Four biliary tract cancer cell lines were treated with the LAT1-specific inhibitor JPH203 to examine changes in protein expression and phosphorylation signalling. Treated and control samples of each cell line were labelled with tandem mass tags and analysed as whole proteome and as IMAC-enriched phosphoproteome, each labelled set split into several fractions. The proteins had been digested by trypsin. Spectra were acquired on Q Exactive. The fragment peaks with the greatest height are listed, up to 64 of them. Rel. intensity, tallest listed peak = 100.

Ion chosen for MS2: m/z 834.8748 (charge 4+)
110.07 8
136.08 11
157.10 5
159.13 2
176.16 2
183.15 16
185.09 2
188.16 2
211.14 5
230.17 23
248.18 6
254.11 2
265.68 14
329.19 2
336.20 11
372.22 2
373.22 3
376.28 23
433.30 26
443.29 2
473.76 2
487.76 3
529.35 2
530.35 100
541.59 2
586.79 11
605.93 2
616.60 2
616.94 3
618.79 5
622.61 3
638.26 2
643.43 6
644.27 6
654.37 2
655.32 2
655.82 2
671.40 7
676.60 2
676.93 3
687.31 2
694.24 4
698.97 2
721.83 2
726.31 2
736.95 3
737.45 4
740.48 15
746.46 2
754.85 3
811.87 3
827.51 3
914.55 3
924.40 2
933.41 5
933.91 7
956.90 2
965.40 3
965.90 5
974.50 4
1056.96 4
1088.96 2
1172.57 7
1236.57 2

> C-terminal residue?
K (lysine).

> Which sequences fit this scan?
[+229.1629]-GRLDSSEM[+15.9949]DHS[+79.9663]ENEDYTMSSPLPGK[+229.1629] (very high, 98%)

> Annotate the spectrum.
| m/z | ion |
|---|---|
| 110.07 | immonium H |
| 136.08 | immonium Y |
| 157.10 | SP-CO internal |
| 183.15 | PL-CO internal |
| 185.09 | SP internal |
| 211.14 | PL internal |
| 230.17 | cleaved tag |
| 265.68 | y3++ |
| 336.20 | b4++ |
| 376.28 | y1+ |
| 433.30 | y2+ |
| 443.29 | b2+ |
| 487.76 | b7++ |
| 530.35 | y3+ |
| 618.79 | b9++ |
| 643.43 | y4+ |
| 654.37 | b4-NH3+ |
| 671.40 | b4+ |
| 676.60 | b15+++ |
| 676.93 | b15+++ M+1 |
| 687.31 | b10++ |
| 721.83 | b11-H3PO4++ |
| 740.48 | y5+ |
| 827.51 | y6+ |
| 914.55 | y7+ |
| 965.40 | y23+++ |
| 974.50 | b7+ |
| 1172.57 | b9-CH4SO+ |
| 1236.57 | b9+ |

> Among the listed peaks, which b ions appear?
b2, b4, b7, b9, b10 and b15.